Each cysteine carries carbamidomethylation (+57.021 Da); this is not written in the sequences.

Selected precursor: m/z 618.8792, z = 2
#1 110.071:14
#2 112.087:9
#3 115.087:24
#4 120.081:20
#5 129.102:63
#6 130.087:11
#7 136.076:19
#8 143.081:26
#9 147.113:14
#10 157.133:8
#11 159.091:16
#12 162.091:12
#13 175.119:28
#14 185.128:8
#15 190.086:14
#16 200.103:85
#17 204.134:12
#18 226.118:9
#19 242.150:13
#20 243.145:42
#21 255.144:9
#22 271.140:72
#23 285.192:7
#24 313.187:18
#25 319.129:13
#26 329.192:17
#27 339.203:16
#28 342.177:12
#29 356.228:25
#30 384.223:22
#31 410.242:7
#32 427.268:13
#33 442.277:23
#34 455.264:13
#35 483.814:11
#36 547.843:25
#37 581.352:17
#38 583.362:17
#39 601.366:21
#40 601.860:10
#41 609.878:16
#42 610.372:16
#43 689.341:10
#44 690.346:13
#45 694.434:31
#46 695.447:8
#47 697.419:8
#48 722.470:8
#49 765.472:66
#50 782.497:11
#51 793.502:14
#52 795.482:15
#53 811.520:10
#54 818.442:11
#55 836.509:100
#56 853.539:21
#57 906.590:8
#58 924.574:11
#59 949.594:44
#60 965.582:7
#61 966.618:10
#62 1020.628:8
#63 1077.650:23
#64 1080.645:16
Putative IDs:
* AAGALAALRLGPR - 99%
Modified residues: none
Calculated mass: 1235.7462 Da
Matched intensity: 69%
Measured neutral mass: 1235.744 Da
Peaks accounted for:
#1 110.071:14 [none]
#2 112.087:9 [immonium R-NH3]
#3 115.087:24 [a2]
#4 120.081:20 [none]
#5 129.102:63 [none]
#6 130.087:11 [none]
#7 136.076:19 [none]
#8 143.081:26 [b2]
#9 147.113:14 [none]
#10 157.133:8 [AL-CO internal]
#11 159.091:16 [none]
#12 162.091:12 [none]
#13 175.119:28 [y1]
#14 185.128:8 [AL internal]
#15 190.086:14 [none]
#16 200.103:85 [b3]
#17 204.134:12 [none]
#18 226.118:9 [none]
#19 242.150:13 [GAL internal]
#20 243.145:42 [a4]
#21 255.144:9 [y2-NH3]
#22 271.140:72 [b4]
#23 285.192:7 [none]
#24 313.187:18 [AGAL internal]
#25 319.129:13 [none]
#26 329.192:17 [y3]
#27 339.203:16 [none]
#28 342.177:12 [none]
#29 356.228:25 [a5]
#30 384.223:22 [b5]
#31 410.242:7 [none]
#32 427.268:13 [y8++]
#33 442.277:23 [y4]
#34 455.264:13 [b6]
#35 483.814:11 [y9++]
#36 547.843:25 [y11++]
#37 581.352:17 [y5-NH3]
#38 583.362:17 [y12++]
#39 601.366:21 [none]
#40 601.860:10 [none]
#41 609.878:16 [precursor-H2O++]
#42 610.372:16 [precursor-NH3++]
#43 689.341:10 [none]
#44 690.346:13 [none]
#45 694.434:31 [y6-NH3]
#46 695.447:8 [none]
#47 697.419:8 [none]
#48 722.470:8 [none]
#49 765.472:66 [y7-NH3]
#50 782.497:11 [y7]
#51 793.502:14 [none]
#52 795.482:15 [b9]
#53 811.520:10 [none]
#54 818.442:11 [none]
#55 836.509:100 [y8-NH3]
#56 853.539:21 [y8]
#57 906.590:8 [none]
#58 924.574:11 [none]
#59 949.594:44 [y9-NH3]
#60 965.582:7 [b11]
#61 966.618:10 [y9]
#62 1020.628:8 [y10-NH3]
#63 1077.650:23 [y11-NH3]
#64 1080.645:16 [none]

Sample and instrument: Sample conditions: run type: standard. Note that fragmentation was by HCD. These are synthetic peptides, not a digest.